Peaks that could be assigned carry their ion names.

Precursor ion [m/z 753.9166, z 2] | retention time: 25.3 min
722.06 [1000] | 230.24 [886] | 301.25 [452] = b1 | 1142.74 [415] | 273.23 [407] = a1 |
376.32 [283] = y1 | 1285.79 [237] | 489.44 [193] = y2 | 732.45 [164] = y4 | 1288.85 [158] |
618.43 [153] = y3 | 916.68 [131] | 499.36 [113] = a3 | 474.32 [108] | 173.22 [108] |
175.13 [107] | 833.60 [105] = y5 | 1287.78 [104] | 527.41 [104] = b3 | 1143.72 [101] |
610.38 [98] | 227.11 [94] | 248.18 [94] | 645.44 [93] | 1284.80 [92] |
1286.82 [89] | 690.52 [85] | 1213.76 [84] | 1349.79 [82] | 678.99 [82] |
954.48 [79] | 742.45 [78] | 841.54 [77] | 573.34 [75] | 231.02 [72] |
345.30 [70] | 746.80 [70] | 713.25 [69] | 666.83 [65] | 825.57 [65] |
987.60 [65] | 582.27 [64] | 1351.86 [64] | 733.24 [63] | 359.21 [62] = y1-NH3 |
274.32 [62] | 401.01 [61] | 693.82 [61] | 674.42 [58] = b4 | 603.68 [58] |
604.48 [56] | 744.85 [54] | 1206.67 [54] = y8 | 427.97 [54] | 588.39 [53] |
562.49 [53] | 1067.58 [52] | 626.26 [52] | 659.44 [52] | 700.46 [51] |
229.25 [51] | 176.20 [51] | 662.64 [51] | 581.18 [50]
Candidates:
* (tmt)-APEM(ox)TNELK(tmt) (confidence 99%)
Formula: C59[13C]8H113N13[15N]2O21S | Backbone bonds with an ion: 7 of 8 | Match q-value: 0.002 | Protein match: Deoxynucleotidyltransferase terminal-interacting protein 2 (DNTTIP2, Q5QJE6) | Residues: 650-658

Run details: Source species: Homo sapiens. The peptides come from proteins digested with trypsin. MS/MS on Orbitrap Fusion, fragmentation by HCD. Low-resolution MS/MS; allow 0.5 m/z on fragment masses.